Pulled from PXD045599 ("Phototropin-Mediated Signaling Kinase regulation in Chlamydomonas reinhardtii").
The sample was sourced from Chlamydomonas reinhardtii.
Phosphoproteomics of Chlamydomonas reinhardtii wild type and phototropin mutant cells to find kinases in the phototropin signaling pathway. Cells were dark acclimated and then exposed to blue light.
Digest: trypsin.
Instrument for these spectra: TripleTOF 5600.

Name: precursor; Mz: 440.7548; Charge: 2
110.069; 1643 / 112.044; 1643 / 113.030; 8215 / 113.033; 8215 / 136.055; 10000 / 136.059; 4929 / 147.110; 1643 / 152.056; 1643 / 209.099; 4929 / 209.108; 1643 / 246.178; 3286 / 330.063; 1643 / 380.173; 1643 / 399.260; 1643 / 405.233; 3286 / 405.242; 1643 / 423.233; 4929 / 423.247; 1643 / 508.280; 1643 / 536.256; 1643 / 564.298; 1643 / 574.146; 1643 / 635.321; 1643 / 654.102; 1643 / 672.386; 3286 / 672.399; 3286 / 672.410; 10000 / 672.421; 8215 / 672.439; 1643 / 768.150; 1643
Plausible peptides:
1) AHGNVGVVK (99%)
Modified residues: none | Chemical formula: C38H65N13O11 | Intensity explained: 23% | Backbone bonds with an ion: 6 of 8 | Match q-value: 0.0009 | Taxon: Chlamydomonas reinhardtii | Observed mass: 879.495 Da | Order not fixed by the main ion series: G3-N4, V5-G6
Fragment matches: immonium H (110.07), y1 (147.11), b2 (209.10), y2 (246.18), b4 (380.17), y8²⁺ (405.23), b6 (536.26), b7 (635.32), y7 (672.40)